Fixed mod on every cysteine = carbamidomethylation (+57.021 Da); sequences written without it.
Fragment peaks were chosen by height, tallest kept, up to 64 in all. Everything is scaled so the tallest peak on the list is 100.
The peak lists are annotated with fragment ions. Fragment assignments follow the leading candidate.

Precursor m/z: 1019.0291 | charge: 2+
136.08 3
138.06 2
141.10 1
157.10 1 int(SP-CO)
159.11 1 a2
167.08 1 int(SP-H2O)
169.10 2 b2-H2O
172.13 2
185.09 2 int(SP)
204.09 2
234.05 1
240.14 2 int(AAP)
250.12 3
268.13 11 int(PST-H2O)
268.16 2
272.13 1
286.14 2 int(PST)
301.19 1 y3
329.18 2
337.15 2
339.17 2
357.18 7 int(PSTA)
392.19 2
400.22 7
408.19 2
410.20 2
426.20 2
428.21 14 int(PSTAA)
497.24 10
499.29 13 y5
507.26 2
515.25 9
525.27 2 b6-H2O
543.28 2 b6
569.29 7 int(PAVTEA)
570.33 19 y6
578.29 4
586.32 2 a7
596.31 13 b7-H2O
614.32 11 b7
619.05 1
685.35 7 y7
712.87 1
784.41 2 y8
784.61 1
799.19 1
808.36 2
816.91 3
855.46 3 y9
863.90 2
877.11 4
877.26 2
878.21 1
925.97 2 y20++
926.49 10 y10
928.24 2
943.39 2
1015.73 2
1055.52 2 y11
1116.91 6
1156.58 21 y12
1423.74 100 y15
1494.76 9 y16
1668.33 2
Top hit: VSPSTAAPAVTEAAVDAPTGPK
Match probability: 99%
Calculated mass: 2036.0426 Da
Matched intensity: 74%
Backbone bonds with an ion: 12 of 21
Protein: RNA-binding protein (Tb06.26G9.840, Q587B0)
Taxon: Trypanosoma brucei

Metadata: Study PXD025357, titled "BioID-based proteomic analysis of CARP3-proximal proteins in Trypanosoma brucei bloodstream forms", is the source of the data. The sample analysed here came from Trypanosoma brucei. Sample details: material: cells; time: bloodstream form. Protease used: trypsin. Recorded on Q Exactive. The software merged each recognised isotope cluster into one peak at charge 1.